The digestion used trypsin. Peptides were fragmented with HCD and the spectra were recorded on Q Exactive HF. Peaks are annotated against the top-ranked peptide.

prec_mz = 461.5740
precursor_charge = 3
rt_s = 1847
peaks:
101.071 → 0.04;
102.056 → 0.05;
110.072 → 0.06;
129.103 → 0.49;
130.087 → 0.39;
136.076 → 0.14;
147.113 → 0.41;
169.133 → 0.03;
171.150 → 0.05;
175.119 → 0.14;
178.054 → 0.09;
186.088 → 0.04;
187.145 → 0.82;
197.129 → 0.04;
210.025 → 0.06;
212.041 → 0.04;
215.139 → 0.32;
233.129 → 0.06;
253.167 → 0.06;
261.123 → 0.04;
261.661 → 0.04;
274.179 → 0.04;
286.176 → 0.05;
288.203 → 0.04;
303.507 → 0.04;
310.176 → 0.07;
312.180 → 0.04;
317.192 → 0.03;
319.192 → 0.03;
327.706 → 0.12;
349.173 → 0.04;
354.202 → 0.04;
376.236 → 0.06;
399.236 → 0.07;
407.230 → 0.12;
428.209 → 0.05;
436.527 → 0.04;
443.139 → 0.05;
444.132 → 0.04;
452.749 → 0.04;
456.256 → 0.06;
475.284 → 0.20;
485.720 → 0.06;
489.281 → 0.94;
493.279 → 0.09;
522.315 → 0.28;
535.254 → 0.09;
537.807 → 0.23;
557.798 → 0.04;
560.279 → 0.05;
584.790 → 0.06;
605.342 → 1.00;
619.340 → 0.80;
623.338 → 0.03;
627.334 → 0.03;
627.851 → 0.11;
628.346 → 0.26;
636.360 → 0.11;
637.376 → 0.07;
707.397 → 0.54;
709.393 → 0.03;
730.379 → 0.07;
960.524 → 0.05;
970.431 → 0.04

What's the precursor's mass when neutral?
1381.700 Da, from (m/z − 1.00728) × 3.

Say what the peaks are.
175.119 [y1 +R], 317.192 [y3 +AA], 560.279 [y6 +GEG], 349.173 [y7^2+ +H], 428.209 [y9^2+ +TG], 970.431 [y10 +D], 485.720 [y10^2+], 535.254 [y11^2+ +V], 584.790 [y12^2+ +V], 215.139 [b2 +LT], 197.129 [b2-H2O], 187.145 [a2], 102.056 [imm(E)], 110.072 [imm(H)]

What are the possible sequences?
LTVVDTGHGEGAAR (firm, 99%)

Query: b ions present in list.
b2.

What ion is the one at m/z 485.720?
The ion observed at m/z 485.720 is y10^2+. It represents the last 10 residues (DTGHGEGAAR), charge 2+.